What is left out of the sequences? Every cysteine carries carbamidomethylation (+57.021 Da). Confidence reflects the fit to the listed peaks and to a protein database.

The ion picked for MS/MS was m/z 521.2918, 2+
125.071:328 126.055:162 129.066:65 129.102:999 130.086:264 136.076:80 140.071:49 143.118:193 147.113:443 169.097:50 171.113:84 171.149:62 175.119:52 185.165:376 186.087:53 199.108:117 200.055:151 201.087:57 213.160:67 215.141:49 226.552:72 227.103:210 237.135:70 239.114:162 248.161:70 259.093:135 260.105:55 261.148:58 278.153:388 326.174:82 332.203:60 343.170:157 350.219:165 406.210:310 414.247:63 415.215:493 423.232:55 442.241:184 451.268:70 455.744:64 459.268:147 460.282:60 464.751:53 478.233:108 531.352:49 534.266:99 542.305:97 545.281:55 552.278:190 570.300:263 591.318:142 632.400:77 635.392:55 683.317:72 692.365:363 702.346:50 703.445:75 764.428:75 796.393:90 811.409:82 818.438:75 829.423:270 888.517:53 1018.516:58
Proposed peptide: LVHTIAEMK [99%]
Chemical formula: C46H80N12O13S; Bonds covered: 8 of 8; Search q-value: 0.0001; Source protein: Pantothenate synthetase (panC, H9UED8); Residues: 3-11; Protein's organism: Fervidobacterium pennivorans; Order taken from the database: none
Matched peaks:
129.102	y1-H2O
415.215	y7++
147.113	y1
278.153	y2
185.165	a2
692.365	y6
406.210	y7-H2O++
829.423	y7
130.086	y1-NH3
350.219	b3
239.114	internal HT
591.318	y5
478.233	y4
811.409	y7-H2O
764.428	b7
237.135	internal VH
451.268	b4
213.160	b2
455.744	y8-H2O++
201.087	internal AE
423.232	internal HTIA
635.392	b6
464.751	y8++
215.141	internal TI

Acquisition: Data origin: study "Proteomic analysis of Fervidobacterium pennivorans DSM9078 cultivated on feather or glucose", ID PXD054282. Sample source (organism): Fervidobacterium pennivorans DSM 9078. The study asks which enzymes the thermophilic anaerobe Fervidobacterium pennivorans DSM 9078 uses to degrade chicken feather keratin. Cells were grown with feather or glucose as the sole carbon source, and both the cellular proteome and the exoproteome were analysed by label-free shotgun proteomics. Sample details: strain: DSM 9078; genome: CP003260. Digestion was done with trypsin. Mass spectrometer used: Orbitrap Exploris 480.